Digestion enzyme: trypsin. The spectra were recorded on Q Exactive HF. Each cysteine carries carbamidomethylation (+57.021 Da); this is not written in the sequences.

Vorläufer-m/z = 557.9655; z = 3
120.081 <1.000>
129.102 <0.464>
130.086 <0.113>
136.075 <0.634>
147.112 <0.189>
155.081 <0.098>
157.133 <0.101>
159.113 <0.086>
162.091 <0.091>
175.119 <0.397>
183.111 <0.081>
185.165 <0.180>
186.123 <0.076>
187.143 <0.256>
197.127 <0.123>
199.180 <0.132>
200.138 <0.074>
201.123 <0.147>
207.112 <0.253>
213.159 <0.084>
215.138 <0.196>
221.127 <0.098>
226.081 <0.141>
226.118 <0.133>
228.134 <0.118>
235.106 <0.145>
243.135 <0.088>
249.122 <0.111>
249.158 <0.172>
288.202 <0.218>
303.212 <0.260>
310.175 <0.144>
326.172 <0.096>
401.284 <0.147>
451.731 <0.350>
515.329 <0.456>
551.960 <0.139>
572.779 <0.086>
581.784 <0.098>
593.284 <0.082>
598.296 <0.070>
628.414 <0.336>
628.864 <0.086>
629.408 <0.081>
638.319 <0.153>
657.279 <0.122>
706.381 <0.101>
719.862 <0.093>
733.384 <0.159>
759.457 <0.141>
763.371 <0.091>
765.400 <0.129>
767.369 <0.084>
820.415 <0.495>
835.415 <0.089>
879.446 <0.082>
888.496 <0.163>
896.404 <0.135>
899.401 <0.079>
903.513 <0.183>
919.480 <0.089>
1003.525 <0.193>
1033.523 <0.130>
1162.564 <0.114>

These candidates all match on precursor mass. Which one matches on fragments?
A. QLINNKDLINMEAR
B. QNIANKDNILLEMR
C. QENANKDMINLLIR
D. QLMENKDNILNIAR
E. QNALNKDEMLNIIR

Answer: E
Matched b and y ions per candidate: 1 for A, 3 for B, 4 for C, 1 for D and 8 for E.

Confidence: near certain
Fragment assignments:
175.12  y1
288.20  y2
401.28  y3
515.33  y4
628.41  y5
759.46  y6
888.50  y7
1003.53  y8
226.08  b2-NH3
767.37  b7-NH3
896.40  b8-NH3
551.96  prec-H2O+++
Another precursor seems to contribute: FSYLENVSSDLDKR, 3+, precursor 558.28. Ions: b2 235.11, y2 303.21, y6 733.38, y7 820.42, y8 919.48, y9 1033.52, y10 1162.56